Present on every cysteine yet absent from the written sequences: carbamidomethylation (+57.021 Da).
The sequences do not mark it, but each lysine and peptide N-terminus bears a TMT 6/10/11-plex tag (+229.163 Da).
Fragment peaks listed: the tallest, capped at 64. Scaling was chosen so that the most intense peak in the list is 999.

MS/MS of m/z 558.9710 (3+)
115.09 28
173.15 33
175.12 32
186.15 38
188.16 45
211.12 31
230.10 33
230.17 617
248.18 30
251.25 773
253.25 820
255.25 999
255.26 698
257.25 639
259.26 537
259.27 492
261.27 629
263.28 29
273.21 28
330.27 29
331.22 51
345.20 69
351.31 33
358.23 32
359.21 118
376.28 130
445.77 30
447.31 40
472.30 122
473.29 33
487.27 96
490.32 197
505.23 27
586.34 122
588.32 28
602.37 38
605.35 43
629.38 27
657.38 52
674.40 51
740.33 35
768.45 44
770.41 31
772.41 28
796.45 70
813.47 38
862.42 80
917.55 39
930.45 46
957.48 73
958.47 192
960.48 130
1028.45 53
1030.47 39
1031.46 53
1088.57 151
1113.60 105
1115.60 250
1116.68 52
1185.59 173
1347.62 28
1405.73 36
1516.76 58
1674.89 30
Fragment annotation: 230.17 cleaved tag | 490.32 y(2) | 1185.59 b(8) | 586.34 b(3) | 472.30 b(2) | 359.21 b(1) | 862.42 y(5) | 796.45 b(5)-NH3 | 657.38 b(4) | 331.22 a(1) | 605.35 y(3) | 813.47 b(5) | 473.29 y(2)-NH3 | 1674.89 precursor | 588.32 y(3)-NH3 | 629.38 a(4)
Likeliest peptide: EINARPCN[Deamidated]KN
Confidence: strong
Modified residues: deamidation on N8; Calculated mass: 1673.8925 Da; Bond coverage: 7 of 9; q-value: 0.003; From protein: RRM domain-containing protein (MGAL_10B057599, A0A8B6C968); Precursor neutral mass: 1673.891 Da; Residues whose order the peaks leave open: P6-C7, K9-N10

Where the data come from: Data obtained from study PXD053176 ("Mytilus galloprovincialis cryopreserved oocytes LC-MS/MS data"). Source organism: Mytilus galloprovincialis. Sample conditions: material: oocytes; multiplexed conditions: seawater control, DMSO 1.5 M, ethylene glycol 1.5 M, each cryoprotectant with flash freezing or monitored slow freezing; fraction: 3. The protease here was trypsin. Tandem mass spectra were obtained on LTQ Orbitrap Elite.